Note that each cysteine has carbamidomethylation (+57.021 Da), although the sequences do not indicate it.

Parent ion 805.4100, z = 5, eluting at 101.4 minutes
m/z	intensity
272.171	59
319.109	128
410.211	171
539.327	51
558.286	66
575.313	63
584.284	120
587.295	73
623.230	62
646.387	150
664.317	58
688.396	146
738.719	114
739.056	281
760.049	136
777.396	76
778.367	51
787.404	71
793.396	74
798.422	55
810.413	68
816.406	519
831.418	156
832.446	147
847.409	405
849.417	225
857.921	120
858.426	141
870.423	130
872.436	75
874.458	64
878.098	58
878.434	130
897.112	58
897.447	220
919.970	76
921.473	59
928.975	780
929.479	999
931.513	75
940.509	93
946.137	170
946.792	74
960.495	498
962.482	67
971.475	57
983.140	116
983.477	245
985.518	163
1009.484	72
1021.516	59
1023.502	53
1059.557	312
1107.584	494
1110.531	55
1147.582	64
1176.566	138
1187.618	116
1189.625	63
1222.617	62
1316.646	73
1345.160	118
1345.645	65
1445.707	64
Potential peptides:
1. IKANCPYIVQFGSTDDPFLPWKEQQEVADRLETK	very likely
PTMs: only the fixed ones; Share of listed intensity explained: 57%; Bonds covered: 16 of 33; Source protein: Serine hydrolase RBBP9 (RBBP9, O75884); Protein's organism: Homo sapiens
Labelled peaks: 646.387 -> y5, 832.446 -> y7, 931.513 -> y8, 1445.707 -> y12, 787.404 -> y13^2, 928.975 -> y15^2, 985.518 -> y16^2, 1107.584 -> y18^2, 738.719 -> y18^3, 1222.617 -> y20^2, 1316.646 -> y22^2, 878.098 -> y22^3, 1345.160 -> y23^2, 897.112 -> y23^3, 946.137 -> y24^3, 587.295 -> b5, 847.409 -> b7, 960.495 -> b8, 1059.557 -> b9, 1187.618 -> b10, 919.970 -> y15-18^2, 1345.645 -> b23-17^2, 739.056 -> y18^3 isotope, 878.434 -> y22^3 isotope, 929.479 -> y15^2 isotope

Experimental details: The sample derives from Homo sapiens. Recorded for this sample: material: cultured cells; fraction: HILIC fraction 14. The protease used was trypsin. MS/MS fragmentation: HCD.